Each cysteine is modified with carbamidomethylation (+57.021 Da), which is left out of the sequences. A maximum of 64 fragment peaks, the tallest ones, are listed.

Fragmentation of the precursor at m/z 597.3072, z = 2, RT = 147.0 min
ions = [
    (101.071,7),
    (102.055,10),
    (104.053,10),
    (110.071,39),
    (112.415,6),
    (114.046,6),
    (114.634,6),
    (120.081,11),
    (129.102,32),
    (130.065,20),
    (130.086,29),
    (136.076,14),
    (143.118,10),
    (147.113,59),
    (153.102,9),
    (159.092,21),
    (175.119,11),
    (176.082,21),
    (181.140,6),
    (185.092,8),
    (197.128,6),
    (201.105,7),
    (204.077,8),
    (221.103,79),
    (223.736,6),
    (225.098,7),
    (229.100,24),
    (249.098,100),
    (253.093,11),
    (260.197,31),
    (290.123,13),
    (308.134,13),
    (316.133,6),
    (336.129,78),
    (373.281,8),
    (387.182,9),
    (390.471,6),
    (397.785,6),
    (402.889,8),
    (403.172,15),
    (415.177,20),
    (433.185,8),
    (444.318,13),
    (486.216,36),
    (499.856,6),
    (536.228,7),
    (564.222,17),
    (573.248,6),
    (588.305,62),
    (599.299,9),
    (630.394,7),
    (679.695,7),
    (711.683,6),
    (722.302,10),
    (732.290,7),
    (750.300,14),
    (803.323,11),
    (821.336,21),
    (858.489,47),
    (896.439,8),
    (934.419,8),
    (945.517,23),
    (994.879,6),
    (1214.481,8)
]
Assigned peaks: y1+ +K = 147.113; y2+ +I = 260.197; y3+ +I = 373.281; y4+ +A = 444.318; y5+ +W = 630.394; y7+ +PM = 858.489; y8+ +S = 945.517; b2+ +[Gln->pyro-Glu]-QH = 249.098; b3+ +S = 336.129; b4+ +P = 433.185; b5+ +M = 564.222; b6+ +W = 750.300; b7+ +A = 821.336; b8+ +I = 934.419; y1-H2O+ = 129.102; y1-NH3+ = 130.086; b6-H2O+ = 732.290; b7-H2O+ = 803.323; a2+ = 221.103; a3+ = 308.134; a5+ = 536.228; a6+ = 722.302; prec-H2O++ = 588.305; int SP = 185.092; int PM-CO = 201.105; int HS = 225.098; int PM = 229.100; int SPM = 316.133; int PMW = 415.177; int PMWA = 486.216; int PMWAI = 599.299; imm. Q = 101.071; imm. M = 104.053; imm. H = 110.071; imm. W = 159.092
Candidates: {"[Gln->pyro-Glu]-QHSPMWAIIK": "90%"}
PTMs: cyclisation to pyroglutamate on the N-terminus
Chemical formula: C56H84N14O13S
Precursor error: -5.4 ppm
Matched intensity: 77%
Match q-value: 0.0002
Neutral mass: 1192.600 Da

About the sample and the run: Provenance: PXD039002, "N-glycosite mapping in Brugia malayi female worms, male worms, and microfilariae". The sample was taken from Brugia malayi. The sample: material: whole worms; time: adult male; treatment: PNGase F deglycosylation in 18O water; extract: total tryptic peptides (no enrichment). The protease used was trypsin. What were the spectra measured on? Q Exactive.